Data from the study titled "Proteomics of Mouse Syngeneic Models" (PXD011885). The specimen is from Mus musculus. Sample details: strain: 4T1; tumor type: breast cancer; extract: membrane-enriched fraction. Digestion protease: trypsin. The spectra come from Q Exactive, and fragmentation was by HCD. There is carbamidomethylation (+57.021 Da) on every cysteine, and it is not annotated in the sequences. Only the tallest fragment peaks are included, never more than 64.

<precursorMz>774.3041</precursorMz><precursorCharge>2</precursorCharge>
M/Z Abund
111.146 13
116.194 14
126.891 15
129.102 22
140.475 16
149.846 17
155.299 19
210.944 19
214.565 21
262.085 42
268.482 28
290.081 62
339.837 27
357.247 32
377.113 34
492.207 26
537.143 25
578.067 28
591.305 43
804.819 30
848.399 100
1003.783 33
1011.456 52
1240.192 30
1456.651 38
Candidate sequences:
- CESCYGAESEDIK - strong
Formula: C61H94N16O27S2; Mass error: +1.3 ppm; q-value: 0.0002; Source protein: Endoplasmic reticulum-Golgi intermediate compartment protein 3 (Ergic3, Q9CQE7); Location: 142-154; Observed mass: 1546.594 Da; Stretches of unproven order: C1-E2, G6-E8, S9-K13
Peak assignments:
- y5+, 591.31
- y8+, 848.40
- y9+, 1011.46
- b2+, 290.08
- b3+, 377.11
- b4+, 537.14
- y1-H2O+, 129.10
- a2+, 262.09